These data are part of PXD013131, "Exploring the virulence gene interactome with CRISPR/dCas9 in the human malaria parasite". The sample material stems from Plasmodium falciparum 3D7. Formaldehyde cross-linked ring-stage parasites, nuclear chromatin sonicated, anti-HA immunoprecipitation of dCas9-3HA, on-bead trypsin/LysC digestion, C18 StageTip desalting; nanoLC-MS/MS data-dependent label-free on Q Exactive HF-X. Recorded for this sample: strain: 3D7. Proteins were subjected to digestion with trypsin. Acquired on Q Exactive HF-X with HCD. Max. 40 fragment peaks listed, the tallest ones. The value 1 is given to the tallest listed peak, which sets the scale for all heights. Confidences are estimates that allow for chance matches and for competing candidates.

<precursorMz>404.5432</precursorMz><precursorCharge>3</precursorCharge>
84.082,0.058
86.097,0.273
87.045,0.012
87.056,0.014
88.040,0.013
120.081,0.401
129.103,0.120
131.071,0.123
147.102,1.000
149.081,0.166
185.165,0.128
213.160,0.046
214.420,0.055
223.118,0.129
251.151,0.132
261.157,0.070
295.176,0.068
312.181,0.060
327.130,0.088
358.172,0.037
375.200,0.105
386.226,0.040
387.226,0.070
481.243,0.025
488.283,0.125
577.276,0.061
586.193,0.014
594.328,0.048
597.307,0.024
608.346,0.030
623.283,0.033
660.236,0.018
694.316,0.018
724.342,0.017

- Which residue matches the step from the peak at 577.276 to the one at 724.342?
  The interval measures 147.066 and matches phenylalanine (F), residue mass 147.068.

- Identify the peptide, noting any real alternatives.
  IHPNDFLNNK (99%)

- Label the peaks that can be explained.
  y2 261.157; y3 375.200; y4 488.283; y8^2+ 481.243; b2 251.151; b5 577.276; b6 724.342; y1-18 129.103; y3-17 358.172; internal-PND 327.130; immonium K-17 84.082; immonium L/I 86.097; immonium N 87.056; immonium D 88.040; immonium F 120.081

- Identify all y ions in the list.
  y2, y3, y4 and y8.

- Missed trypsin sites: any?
  Missed cleavages: none.

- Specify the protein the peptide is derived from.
  High molecular weight rhoptry protein 2 (RhopH2, C0H571), residues 1159 to 1168.